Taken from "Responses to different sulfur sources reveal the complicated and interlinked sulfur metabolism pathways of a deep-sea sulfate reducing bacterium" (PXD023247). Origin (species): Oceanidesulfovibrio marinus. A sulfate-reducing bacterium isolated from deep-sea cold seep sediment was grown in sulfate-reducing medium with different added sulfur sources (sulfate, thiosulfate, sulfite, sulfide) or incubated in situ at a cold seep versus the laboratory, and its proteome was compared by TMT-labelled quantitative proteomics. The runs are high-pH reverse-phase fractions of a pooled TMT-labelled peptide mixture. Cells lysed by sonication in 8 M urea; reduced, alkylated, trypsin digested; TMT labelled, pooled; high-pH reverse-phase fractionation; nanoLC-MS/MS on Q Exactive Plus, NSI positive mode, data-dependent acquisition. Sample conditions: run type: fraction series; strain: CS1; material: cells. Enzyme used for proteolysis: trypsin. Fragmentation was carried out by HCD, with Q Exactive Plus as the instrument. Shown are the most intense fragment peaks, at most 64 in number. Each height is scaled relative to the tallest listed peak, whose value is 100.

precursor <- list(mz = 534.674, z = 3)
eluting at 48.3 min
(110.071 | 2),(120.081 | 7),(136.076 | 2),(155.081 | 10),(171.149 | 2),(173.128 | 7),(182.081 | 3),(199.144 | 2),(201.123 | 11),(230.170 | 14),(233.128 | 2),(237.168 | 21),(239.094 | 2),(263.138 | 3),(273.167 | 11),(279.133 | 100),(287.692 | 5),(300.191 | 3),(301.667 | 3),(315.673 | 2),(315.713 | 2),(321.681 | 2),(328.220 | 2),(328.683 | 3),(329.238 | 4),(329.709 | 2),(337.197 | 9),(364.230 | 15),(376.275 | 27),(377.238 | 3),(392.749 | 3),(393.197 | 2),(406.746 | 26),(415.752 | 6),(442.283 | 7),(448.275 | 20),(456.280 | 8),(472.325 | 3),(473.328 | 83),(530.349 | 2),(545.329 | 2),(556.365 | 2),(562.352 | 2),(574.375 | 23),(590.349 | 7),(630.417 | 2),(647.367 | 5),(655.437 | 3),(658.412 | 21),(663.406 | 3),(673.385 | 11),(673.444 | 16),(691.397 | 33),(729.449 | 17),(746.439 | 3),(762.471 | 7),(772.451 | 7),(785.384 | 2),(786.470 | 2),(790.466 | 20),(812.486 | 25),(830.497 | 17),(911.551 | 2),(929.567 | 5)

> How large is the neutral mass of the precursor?
Neutral mass = 3 × (m/z − 1.00728) = 1601.000 Da.

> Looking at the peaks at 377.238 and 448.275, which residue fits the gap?
With a residue mass of 71.037, alanine (A) matches the gap of 71.037.

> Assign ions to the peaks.
473.328 (y2); 376.275 (y1); 812.486 (b6-H2O); 574.375 (y3); 237.168 (y2++); 658.412 (b4); 448.275 (b2); 729.449 (b5); 830.497 (b6); 673.444 (y4); 230.170 (whole tag); 201.123 (internal TV); 120.081 (immonium F); 173.128 (internal TV-CO); 287.692 (y3++); 929.567 (b7); 377.238 (b1); 300.191 (internal TVV); 655.437 (y4-H2O); 545.329 (b3); 556.365 (y3-H2O); 911.551 (b7-H2O); 630.417 (a4); 199.144 (internal VV); 328.220 (y4-H2O++); 171.149 (internal VV-CO)

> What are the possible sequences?
(tmt)-FAPIATVVTPK(tmt) (confident, 99%)

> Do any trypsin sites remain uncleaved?
None.

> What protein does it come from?
Hydroxylamine oxidoreductase (E8L03_19655, A0ABX6NL64), residues 85 to 95; it is shared, with other genes numbering 1.

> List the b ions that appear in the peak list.
b1, b2, b3, b4, b5, b6 and b7.

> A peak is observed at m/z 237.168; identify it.
m/z: 237.168 | Ion: y2++ | Description: the last 2 residues (PK), charge 2+